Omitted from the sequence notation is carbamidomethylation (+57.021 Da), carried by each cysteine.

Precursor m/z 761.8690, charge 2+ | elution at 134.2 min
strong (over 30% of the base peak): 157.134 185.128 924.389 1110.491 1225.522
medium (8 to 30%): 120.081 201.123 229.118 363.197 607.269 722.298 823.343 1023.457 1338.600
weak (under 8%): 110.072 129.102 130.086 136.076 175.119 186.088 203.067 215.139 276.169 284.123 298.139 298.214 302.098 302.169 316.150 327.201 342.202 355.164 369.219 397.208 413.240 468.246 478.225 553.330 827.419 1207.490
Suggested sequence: ALLDSVTTDEDSTR, firm, 99%
Modifications: none; Elemental formula: C61H103N17O28; Calculated mass: 1521.7158 Da; Bond coverage: 12 of 13; Species: Homo sapiens; Neutral mass: 1521.723 Da; Order not shown by the fragments: A1-L2
Identified fragments:
157.134 → a2
175.119 → y1
185.128 → b2
201.123 → int VT
203.067 → int DS
229.118 → int LD
276.169 → y2
298.139 → int LDS-H2O
298.214 → b3
302.169 → int VTT
316.150 → int LDS
342.202 → int LLD
363.197 → y3
413.240 → b4
478.225 → y4
607.269 → y5
722.298 → y6
823.343 → y7
924.389 → y8
1023.457 → y9
1110.491 → y10
1225.522 → y11
1338.600 → y12

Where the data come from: Organism of origin: Homo sapiens. Recorded for this sample: fraction: 10. Fragmentation method: HCD.